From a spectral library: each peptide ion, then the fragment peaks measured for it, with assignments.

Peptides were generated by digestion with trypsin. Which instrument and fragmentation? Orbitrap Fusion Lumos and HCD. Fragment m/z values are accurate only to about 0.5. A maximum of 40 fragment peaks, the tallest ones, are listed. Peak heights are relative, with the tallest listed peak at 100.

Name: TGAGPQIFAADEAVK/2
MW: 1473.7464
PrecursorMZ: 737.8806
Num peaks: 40
159.04 11 b2
226.08 18
230.13 8 b3
246.17 6 y2
283.14 20
287.18 8 b4
317.24 6 y3
339.22 8
368.13 9
446.31 16 y4
477.22 7
486.17 6
494.25 10 b6-H2O
495.23 5
512.25 8 b6
537.39 6 y10-H2O++
561.35 13 y5
586.44 12
594.96 34 y11++
597.37 7 a7
607.33 7 b7-H2O
625.38 6 b7
632.32 16 y6
633.25 6 y6 13C
658.85 6 y13++
703.39 29 y7
704.33 9 y7 13C
850.49 100 y8
851.45 34 y8 13C
963.62 51 y9
964.59 29 y9 13C
1016.52 11
1017.55 6
1074.54 11 y10-NH3
1075.69 5 y10-NH3 13C
1091.54 15 y10
1092.66 9 y10 13C
1188.59 15 y11
1189.72 7 y11 13C
1245.66 11 y12
Match probability: 99%

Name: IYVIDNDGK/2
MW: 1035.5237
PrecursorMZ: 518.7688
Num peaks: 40
175.13 5
185.18 5
187.04 5
213.21 5
235.11 7
244.05 7
249.20 64 a2
250.16 10
277.20 42 b2
278.21 11
281.08 16
299.09 32
319.07 5 y3
345.03 11
376.19 8 b3
380.69 5 y7++
415.06 21
416.10 6
433.29 19 y4
449.61 5
469.08 5
484.37 8
500.34 15
501.30 12
509.99 10 p-H2O++
510.79 5
548.27 32 y5
549.24 11 y5 13C
594.30 5
644.44 6 y6-NH3
661.36 63 y6
662.40 25 y6 13C
689.46 5
710.28 10
734.37 6
760.44 100 y7
761.48 44 y7 13C
849.52 5
923.51 33 y8
924.48 22 y8 13C
Match probability: 99%

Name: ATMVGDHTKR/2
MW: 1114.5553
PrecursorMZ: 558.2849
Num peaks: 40
173.10 14 b2
175.08 12 y1
203.15 9
286.14 36 b3-H2O
287.20 7
304.18 10 b3
357.29 9 y6++
403.27 9 b4
404.34 8 y3
406.98 32 y7++
426.10 10
430.39 8
444.25 8
445.51 8
463.16 13
463.89 8
472.45 69 y8++
477.77 7
481.29 7
482.26 8
484.96 8
513.94 15 y9-H2O++
514.95 7
518.26 12
523.04 37 y9++
527.52 9
530.96 7
536.34 12
540.47 24
541.44 39 y4
549.45 37 p-H2O++
656.44 10 y5
713.44 100 y6
714.37 39 y6 13C
790.48 9
795.55 8
812.47 55 y7
813.47 27
943.53 39 y8
944.50 25 y8 13C
Match probability: 99%

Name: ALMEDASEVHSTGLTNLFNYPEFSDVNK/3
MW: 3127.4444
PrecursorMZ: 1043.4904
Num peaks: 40
157.02 13
185.11 17 b2
244.17 21 y2-NH3
245.15 12
261.09 17 y2
315.27 22
360.32 11 y3
376.16 13
487.24 12
562.26 19 y5
576.25 20
616.20 45
709.43 19 y6
729.41 25
739.24 12
783.43 12
800.44 14
820.19 18 b16-H2O++
820.95 13
838.40 13 y7
885.66 23 b17++
886.60 11
899.42 12
935.48 100 y8
936.53 49 y8 13C
937.48 17
1026.60 12
1083.67 11
1098.56 28 y9
1099.53 21 y9 13C
1212.57 37 y10
1213.64 19 y10 13C
1214.55 15
1342.72 16 y24++
1359.69 26 y11
1360.71 23 y11 13C
1441.87 12
1472.73 17 y12
1473.71 16 y12 13C
1770.84 11
Match probability: 99%

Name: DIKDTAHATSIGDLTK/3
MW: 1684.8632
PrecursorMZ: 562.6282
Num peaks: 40
175.13 12
181.14 10 y3++
201.15 44 a2
209.18 21
248.17 10 y2
274.24 15
338.22 47
361.38 10 y3
377.38 10
387.36 17
391.33 27 b7++
409.21 15
426.47 13
486.80 12 y14+++
502.41 16
522.04 14 y10++
524.57 17 y15+++
533.37 12 y5
537.26 8
556.95 17 p-H2O+++
589.45 100
606.06 8 b12++
644.44 12 b6
646.42 9 y6
663.50 18 b13++
665.61 31 y13++
699.48 8
700.42 16
717.45 55
720.68 15
729.65 57 y14++
730.43 12
733.48 15 y7
788.50 27
834.51 27 y8
835.50 12 y8 13C
899.50 8
905.56 21 y9
906.51 10 y9 13C
917.49 20
Match probability: 99%

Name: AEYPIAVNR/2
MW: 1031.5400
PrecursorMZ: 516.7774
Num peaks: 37
155.06 2
173.09 14 a2
174.08 1
175.17 3 y1
183.18 10 b2-H2O
184.16 1
201.07 23 b2
202.08 1
211.15 4
233.13 3
261.13 3
272.13 1
282.20 2
289.19 3 y2
319.12 2
335.32 44 y6++
364.24 2 b3
381.31 1
388.24 5 y3
408.41 2
416.89 13 y7++
418.12 2
442.25 1
445.25 1
459.30 33 y4
460.29 6 y4 13C
572.37 22 y5
573.27 7 y5 13C
651.37 1
652.44 4 y6-NH3
653.46 1 y6-NH3 13C
669.41 100 y6
670.37 36 y6 13C
671.05 3
815.40 1
832.52 23 y7
833.47 10 y7 13C
Match probability: 99%